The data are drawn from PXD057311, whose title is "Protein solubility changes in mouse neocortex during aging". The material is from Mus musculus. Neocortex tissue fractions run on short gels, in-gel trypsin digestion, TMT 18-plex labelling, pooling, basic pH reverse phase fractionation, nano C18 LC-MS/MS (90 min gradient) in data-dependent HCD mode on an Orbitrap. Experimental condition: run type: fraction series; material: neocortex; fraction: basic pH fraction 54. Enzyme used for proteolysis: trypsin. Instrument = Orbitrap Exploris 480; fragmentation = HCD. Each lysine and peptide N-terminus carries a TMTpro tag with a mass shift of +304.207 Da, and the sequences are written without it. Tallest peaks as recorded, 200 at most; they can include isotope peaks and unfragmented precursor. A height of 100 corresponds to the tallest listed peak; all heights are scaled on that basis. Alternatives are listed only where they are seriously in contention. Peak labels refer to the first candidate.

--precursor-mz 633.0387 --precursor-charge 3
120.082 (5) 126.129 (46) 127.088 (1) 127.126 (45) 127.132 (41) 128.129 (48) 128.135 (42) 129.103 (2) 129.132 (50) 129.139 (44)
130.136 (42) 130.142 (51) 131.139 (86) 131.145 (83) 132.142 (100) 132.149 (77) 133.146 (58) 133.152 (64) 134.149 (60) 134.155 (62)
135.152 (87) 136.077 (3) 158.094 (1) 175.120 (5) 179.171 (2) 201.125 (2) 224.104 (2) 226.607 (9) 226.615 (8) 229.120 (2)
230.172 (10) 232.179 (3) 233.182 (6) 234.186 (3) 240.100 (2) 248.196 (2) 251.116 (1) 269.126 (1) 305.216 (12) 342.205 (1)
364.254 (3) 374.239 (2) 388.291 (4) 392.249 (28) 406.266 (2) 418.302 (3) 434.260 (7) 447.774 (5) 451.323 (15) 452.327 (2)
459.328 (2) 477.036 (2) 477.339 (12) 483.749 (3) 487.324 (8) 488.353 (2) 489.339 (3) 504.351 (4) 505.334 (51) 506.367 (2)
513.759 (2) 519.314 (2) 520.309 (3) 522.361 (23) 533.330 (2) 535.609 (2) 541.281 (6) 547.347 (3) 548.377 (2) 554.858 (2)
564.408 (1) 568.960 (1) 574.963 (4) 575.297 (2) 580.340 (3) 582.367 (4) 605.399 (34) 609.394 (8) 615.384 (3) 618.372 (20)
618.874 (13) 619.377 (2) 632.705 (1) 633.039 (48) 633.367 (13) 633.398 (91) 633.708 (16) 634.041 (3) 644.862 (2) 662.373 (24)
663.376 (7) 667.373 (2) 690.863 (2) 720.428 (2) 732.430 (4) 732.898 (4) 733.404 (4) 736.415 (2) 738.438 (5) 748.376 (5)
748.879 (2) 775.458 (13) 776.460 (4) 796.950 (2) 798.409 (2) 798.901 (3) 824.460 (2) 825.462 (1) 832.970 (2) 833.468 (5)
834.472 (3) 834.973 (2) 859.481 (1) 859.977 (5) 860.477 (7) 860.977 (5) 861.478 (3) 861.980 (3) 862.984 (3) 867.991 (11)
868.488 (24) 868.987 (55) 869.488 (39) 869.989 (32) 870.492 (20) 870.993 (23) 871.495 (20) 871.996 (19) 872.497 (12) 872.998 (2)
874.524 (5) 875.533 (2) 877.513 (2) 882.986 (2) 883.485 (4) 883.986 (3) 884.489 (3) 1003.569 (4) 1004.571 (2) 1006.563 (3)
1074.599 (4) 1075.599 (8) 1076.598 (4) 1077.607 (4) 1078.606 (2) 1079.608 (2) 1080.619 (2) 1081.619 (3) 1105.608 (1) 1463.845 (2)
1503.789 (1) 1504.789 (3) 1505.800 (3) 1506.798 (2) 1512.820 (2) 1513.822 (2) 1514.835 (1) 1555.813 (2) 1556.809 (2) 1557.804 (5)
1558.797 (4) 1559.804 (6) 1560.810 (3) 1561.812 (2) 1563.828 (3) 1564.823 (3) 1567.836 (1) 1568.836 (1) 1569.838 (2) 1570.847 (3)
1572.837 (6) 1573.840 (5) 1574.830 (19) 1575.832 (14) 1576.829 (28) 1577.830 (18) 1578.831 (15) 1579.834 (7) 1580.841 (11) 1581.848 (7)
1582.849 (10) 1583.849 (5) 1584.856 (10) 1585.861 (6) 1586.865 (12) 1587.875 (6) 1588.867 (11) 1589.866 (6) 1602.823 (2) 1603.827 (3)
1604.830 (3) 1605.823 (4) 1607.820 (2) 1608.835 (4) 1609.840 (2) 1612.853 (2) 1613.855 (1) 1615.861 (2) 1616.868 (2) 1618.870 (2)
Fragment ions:
* 126.129 = reporter
* 127.126 = reporter
* 127.132 = reporter
* 128.129 = reporter
* 128.135 = reporter
* 129.132 = reporter
* 129.139 = reporter
* 130.136 = reporter
* 130.142 = reporter
* 131.139 = reporter
* 131.145 = reporter
* 132.142 = reporter
* 132.149 = reporter
* 133.146 = reporter
* 133.152 = reporter
* 134.149 = reporter
* 134.155 = reporter
* 135.152 = reporter
* 305.216 = whole tag
* 342.205 = internal LDL
* 406.266 = a1
* 434.260 = b1
* 447.774 = y5^2+
* 451.323 = y1
* 452.327 = y1 M+1
* 504.351 = y2-18
* 505.334 = y2-17
* 522.361 = y2
* 547.347 = b2
* 580.340 = b7^2+
* 609.394 = y3
* 618.372 = y8^2+
* 618.874 = y8^2+ M+1
* 619.377 = y8^2+ M+2
* 633.039 = precursor^3+
* 644.862 = b8^2+
* 662.373 = b3
* 663.376 = b3 M+1
* 667.373 = y9-17^2+
* 720.428 = y4-18
* 732.430 = y10^2+
* 738.438 = y4
* 775.458 = b4
* 776.460 = b4 M+1
* 874.524 = b5
* 875.533 = b5 M+1
* 877.513 = y5-17
* 1003.569 = b6
* 1004.571 = b6 M+1
* 1006.563 = y6-17
* 1463.845 = y10
Candidates, best first:
* ELDLVERESAK - 99%
Monoisotopic mass: 1896.0813 Da | Mass error: +6.8 ppm | Backbone bonds with an ion: 10 of 10 | Source protein: Protein piccolo (Pclo, Q9QYX7) | Protein positions: 3697-3707 | Observed mass: 1896.094 Da | Residues whose order the peaks leave open: none